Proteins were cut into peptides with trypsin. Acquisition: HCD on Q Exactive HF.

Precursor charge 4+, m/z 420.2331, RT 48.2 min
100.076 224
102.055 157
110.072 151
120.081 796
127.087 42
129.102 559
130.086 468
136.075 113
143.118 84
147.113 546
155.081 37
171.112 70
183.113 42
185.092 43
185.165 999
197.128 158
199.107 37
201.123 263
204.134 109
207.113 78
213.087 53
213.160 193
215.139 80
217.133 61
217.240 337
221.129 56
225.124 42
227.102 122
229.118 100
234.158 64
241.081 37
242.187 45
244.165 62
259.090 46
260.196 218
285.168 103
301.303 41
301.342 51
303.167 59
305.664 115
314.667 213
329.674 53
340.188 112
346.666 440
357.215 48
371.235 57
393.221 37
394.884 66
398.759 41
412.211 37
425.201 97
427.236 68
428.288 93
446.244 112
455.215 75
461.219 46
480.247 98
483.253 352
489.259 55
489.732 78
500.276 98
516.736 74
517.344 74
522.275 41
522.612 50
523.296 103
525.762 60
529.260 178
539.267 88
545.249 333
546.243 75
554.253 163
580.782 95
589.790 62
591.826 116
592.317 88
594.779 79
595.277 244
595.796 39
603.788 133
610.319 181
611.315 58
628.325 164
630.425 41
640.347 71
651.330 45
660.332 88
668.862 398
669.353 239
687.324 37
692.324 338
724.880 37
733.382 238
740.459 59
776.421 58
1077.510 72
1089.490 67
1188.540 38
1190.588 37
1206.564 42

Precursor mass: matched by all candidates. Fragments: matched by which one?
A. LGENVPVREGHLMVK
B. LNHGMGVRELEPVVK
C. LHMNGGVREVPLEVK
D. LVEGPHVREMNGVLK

LVEGPHVREMNGVLK (D).

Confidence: 99%
Annotated peaks: imm. E 102.06, imm. H 110.07, y1-H2O 129.10, y1-NH3 130.09, y1 147.11, a2 185.17, b2 213.16, y2-H2O 242.19, y2 260.20, y10^3+ 394.88, y11^3+ 427.24, y12^3+ 446.24, y13^3+ 489.26, b9-H2O^2+ 500.28, y14^3+ 522.28, y14^3+ 13C 522.61, y9^2+ 523.30, y10^2+ 591.83, y11^2+ 640.35, b12-H2O^2+ 651.33, b12^2+ 660.33, y12^2+ 668.86, y13^2+ 733.38